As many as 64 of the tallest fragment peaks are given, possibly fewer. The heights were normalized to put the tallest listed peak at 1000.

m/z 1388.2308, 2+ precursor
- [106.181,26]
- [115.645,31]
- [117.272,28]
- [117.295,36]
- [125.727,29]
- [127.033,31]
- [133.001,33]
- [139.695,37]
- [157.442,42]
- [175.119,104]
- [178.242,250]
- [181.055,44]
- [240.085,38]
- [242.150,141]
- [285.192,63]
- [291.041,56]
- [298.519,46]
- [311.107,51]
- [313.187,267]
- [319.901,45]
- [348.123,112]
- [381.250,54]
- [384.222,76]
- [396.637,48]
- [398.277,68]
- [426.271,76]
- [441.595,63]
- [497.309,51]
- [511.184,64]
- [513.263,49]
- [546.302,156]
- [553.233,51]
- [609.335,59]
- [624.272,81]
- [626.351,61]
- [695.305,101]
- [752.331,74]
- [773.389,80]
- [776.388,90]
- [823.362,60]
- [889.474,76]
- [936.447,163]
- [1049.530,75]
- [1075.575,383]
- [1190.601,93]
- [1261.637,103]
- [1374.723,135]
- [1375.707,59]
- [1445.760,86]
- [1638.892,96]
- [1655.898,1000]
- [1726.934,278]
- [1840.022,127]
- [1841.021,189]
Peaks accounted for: 1655.898 -> y15, 1075.575 -> y9, 1726.934 -> y16, 313.187 -> b4, 1841.021 -> y17 isotope, 936.447 -> b9, 546.302 -> y4, 242.150 -> b3, 1374.723 -> y12, 1840.022 -> y17, 348.123 -> int. AEM[+15.9949], 175.119 -> y1, 1261.637 -> y11, 1190.601 -> y10, 776.388 -> y6, 1445.760 -> y13, 773.389 -> b8, 889.474 -> y7, 426.271 -> b5, 1049.530 -> b10, 398.277 -> a5, 511.184 -> int. AEM[+15.9949]Y, 285.192 -> a4, 626.351 -> b7, 497.309 -> b6, 553.233 -> int. EM[+15.9949]YL, 311.107 -> int. M[+15.9949]Y
Peptide call: AGIAIAEM[+15.9949]YLAPLALADSVLTENEKR
Certainty: 99%
Precursor mass error: -1.9 ppm; From protein: Cell division protein FtsA (ftsA, A0A2M8TW97); Position in protein: 173-198; Species: Prevotella intermedia; Measured neutral mass: 2774.447 Da; Residues the ladder does not order: A1-I3, P12-L13, S18-V19, T21-E22, N23-K25

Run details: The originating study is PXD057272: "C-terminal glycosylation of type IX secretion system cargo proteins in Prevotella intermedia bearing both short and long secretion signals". Organism: Prevotella intermedia ATCC 25611 = DSM 20706. Experimental condition: strain: ATCC 25611; medium: brain-heart infusion and tryptic soy broth with hemin, vitamin K and cysteine; time: 24 h growth. Enzyme used for proteolysis: trypsin. Recorded on Orbitrap Fusion Lumos.